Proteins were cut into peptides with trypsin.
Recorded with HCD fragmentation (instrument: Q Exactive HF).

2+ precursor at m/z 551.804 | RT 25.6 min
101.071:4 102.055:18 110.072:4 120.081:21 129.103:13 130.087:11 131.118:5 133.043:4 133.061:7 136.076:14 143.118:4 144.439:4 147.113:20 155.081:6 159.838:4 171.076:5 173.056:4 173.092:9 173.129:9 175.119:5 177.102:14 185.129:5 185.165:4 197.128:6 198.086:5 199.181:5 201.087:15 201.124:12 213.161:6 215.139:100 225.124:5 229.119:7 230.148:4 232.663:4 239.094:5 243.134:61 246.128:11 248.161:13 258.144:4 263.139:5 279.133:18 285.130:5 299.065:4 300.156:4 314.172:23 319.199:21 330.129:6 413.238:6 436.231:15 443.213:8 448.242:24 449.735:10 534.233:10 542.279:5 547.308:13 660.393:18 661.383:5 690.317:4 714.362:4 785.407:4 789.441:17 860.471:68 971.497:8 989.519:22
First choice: IEAELVEATK
Confidence in the match: secure, 99%
Mods: none; Explained intensity: 69%; Bond coverage: 9 of 9; Measured neutral mass: 1101.593 Da
Identified fragments:
215.139 → a2
860.471 → y8
243.134 → b2
448.242 → y4
314.172 → b3
989.519 → y9
319.199 → y3
147.113 → y1
102.055 → immonium E
660.393 → y6
789.441 → y7
201.087 → internal-EA
129.103 → y1-H2O
547.308 → y5
248.161 → y2
201.124 → internal-VE-CO
130.087 → y1-NH3
173.092 → internal-AT
971.497 → y9-H2O
443.213 → b4
229.119 → internal-VE
213.161 → internal-LV
413.238 → internal-AELV
330.129 → internal-EAE
155.081 → internal-AT-H2O
225.124 → b2-H2O
300.156 → internal-VEA
185.165 → internal-LV-CO
230.148 → y2-H2O